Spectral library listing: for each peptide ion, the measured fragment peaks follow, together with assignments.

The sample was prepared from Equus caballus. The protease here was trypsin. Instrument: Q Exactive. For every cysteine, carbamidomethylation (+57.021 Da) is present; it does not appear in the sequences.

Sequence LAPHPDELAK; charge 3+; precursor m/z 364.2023
101.07 <7>
110.07 <100> immonium H
112.09 <4>
119.05 <3>
120.08 <8>
129.10 <40> y(1)-H2O
130.09 <28> y(1)-NH3
136.08 <29>
138.07 <6>
141.10 <10>
143.12 <5>
147.11 <27> y(1)
154.07 <10>
157.13 <58> a(2)
158.09 <4>
162.10 <20>
166.06 <49>
168.08 <4>
169.10 <4>
175.12 <26>
185.09 <5>
185.13 <16> b(2)
187.14 <29>
193.10 <3>
199.18 <4>
200.14 <5> y(2)-H2O
207.12 <29>
213.09 <25>
215.14 <4>
218.15 <15> y(2)
235.12 <88>
245.08 <4>
249.16 <5>
251.05 <21>
288.15 <9>
303.21 <9>
306.16 <8> internal APH
314.13 <5>
331.23 <8> y(3)
332.14 <5>
342.13 <46> internal PDE
358.16 <5> internal DEL
370.17 <7>
387.20 <7>
391.19 <7>
405.21 <13> y(7) 2+
413.17 <4>
427.22 <9>
432.26 <8>
455.21 <18> internal PDEL
460.28 <11> y(4)
479.19 <4> internal HPDE
498.26 <7>
526.25 <8> internal PDELA
543.29 <10>
575.31 <4> y(5)
576.24 <4> internal PHPDE
592.27 <5>
603.32 <9>
614.33 <10>
672.36 <49> y(6)
766.39 <8>
791.41 <4> y(7)-H2O
809.42 <5> y(7)
Match confidence: secure

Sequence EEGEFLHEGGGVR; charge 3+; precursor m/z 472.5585
102.06 <64> a(1)
110.07 <100> immonium H
112.09 <4> immonium R-NH3
116.07 <4>
120.08 <93> immonium F
124.04 <4>
129.07 <17>
129.10 <8>
130.05 <17>
136.08 <8>
138.07 <5>
141.07 <14>
158.09 <9> y(1)-NH3
159.08 <15> internal EG-CO
166.06 <6>
167.08 <24>
168.07 <6>
169.06 <7> internal EG-H2O
170.05 <13>
175.12 <27> y(1)
187.07 <50> internal EG
187.14 <7>
195.08 <34>
213.09 <21>
223.07 <9>
223.16 <7> internal LH-CO
231.10 <21> a(2)
231.11 <6>
233.17 <11>
234.12 <6>
239.11 <7> internal HE-CO
241.08 <31> b(2)-H2O
243.15 <4>
249.10 <6> internal HE-H2O
249.12 <3>
251.15 <17> internal LH
267.11 <17> internal HE
280.09 <4>
288.13 <4>
289.12 <3>
298.10 <7> b(3)-H2O
334.14 <15> internal GEF
338.17 <7>
347.18 <3> y(7)-H2O 2+
354.18 <5>
356.18 <83> y(7) 2+
388.23 <6> y(4)
395.20 <4>
398.22 <8> internal FLH
412.72 <12> y(8) 2+
428.22 <3> y(5)-NH3
445.25 <66> y(5)
486.26 <7> y(9) 2+
537.24 <4>
541.77 <6> y(10)-H2O 2+
556.29 <12> y(6)-H2O
574.30 <85> y(6)
579.29 <4> y(11) 2+
584.28 <5>
694.33 <5> y(7)-NH3
711.35 <57> y(7)
731.41 <3>
824.44 <14> y(8)
971.50 <4> y(9)
Match confidence: secure

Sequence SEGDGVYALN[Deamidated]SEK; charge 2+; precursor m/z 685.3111
102.06 <12> immonium E
110.07 <6>
126.06 <33>
127.05 <4>
129.10 <32> y(1)-H2O
130.09 <11> y(1)-NH3
133.04 <5>
136.08 <35> immonium Y
144.07 <9>
145.10 <4>
147.11 <23> y(1)
154.05 <26>
169.06 <4> internal EG-H2O
171.08 <32>
173.06 <7> internal GD
185.06 <4>
187.07 <5> internal EG
189.09 <100> a(2)
199.07 <6> b(2)-H2O
207.11 <7> internal YA-CO
217.08 <63> b(2)
226.12 <7>
230.08 <8> internal GDG
235.11 <13> internal YA
240.13 <6>
243.13 <9>
256.09 <5> b(3)-H2O
258.15 <15> y(2)-H2O
271.13 <10>
274.10 <11> b(3)
276.16 <9> y(2)
283.14 <13>
284.09 <7>
301.15 <9>
314.10 <6> internal N[Deamidated]SE-H2O
320.16 <6> internal GVY
329.15 <5> internal GDGV
332.11 <4> internal N[Deamidated]SE
341.11 <6>
343.13 <4>
363.19 <41> y(3)
391.20 <5> internal GVYA
394.17 <4>
401.21 <4>
412.18 <5>
428.14 <6> b(5)-H2O
443.18 <10>
460.20 <4> y(4)-H2O
477.23 <4>
478.21 <61> y(4)
492.24 <6>
499.22 <5>
517.23 <6>
573.29 <6> y(5)-H2O
591.30 <24> y(5)
598.36 <4>
620.34 <12>
636.30 <7>
662.33 <17> y(6)
807.39 <5> y(7)-H2O
824.41 <7>
825.40 <32> y(7)
981.50 <7> y(9)
1153.53 <7> y(11)
Match confidence: secure

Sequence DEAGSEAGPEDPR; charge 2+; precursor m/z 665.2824
102.06 <3> immonium E
112.09 <1> immonium R-NH3
117.07 <1> internal GS-CO
140.08 <1>
145.06 <2> internal GS
175.12 <11> y(1)
181.06 <5>
183.08 <2> internal EA-H2O
198.09 <2> internal AGS-H2O
199.07 <5>
201.09 <2> internal EA
216.10 <2> internal AGS
217.08 <22> a(2)
245.08 <24> b(2)
254.16 <2> y(2)-H2O
255.15 <4> y(2)-NH3
256.09 <2>
270.11 <2>
272.17 <100> y(2)
286.10 <2>
298.10 <1> b(3)-H2O
309.12 <1>
316.11 <5> b(3)
327.13 <4>
342.13 <2> internal PED
370.17 <1> y(3)-NH3
373.14 <2> b(4)
399.15 <2> internal GPED
442.16 <1> b(5)-H2O
613.30 <3> y(5)
670.32 <8> y(6)
741.35 <9> y(7)
870.40 <3> y(8)
957.43 <1> y(9)
1014.45 <4> y(10)
1085.48 <2> y(11)
Match confidence: secure

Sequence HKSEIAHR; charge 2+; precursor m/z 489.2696
110.07 <100> immonium H
129.10 <28>
175.12 <15> y(1)
248.15 <6> b(2)-H2O
252.15 <2>
266.16 <6> b(2)
295.15 <4> y(2)-NH3
366.19 <2> y(3)-NH3
394.90 <2>
420.74 <3> y(7) 2+
450.10 <2>
496.30 <6> y(4)
625.34 <4> y(5)
694.36 <3> y(6)-H2O
712.37 <35> y(6)
840.47 <13> y(7)
Match confidence: secure